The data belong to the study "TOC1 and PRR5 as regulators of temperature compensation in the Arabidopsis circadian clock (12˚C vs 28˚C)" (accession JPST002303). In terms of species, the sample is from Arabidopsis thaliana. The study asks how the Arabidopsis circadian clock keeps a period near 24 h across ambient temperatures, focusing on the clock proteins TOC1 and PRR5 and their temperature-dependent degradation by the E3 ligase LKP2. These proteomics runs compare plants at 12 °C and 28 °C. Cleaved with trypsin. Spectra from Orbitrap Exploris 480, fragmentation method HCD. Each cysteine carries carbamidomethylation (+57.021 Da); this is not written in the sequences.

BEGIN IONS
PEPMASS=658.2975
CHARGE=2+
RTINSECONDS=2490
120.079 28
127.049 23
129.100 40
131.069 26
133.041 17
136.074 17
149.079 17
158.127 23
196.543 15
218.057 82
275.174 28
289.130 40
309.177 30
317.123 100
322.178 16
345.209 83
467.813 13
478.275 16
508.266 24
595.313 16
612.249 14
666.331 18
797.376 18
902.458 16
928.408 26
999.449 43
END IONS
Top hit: CGVAMMASYPTK, probability 90%
Formula: C55H90N14O17S3; Explained intensity: 64%; Measured neutral mass: 1314.580 Da
Interpreted peaks:
y3	345.209
y4	508.266
y6	666.331
y7	797.376
y8	928.408
y9	999.449
b2	218.057
b3	317.123
y1-H2O	129.100
a1	133.041
a3	289.130
Y immonium	136.074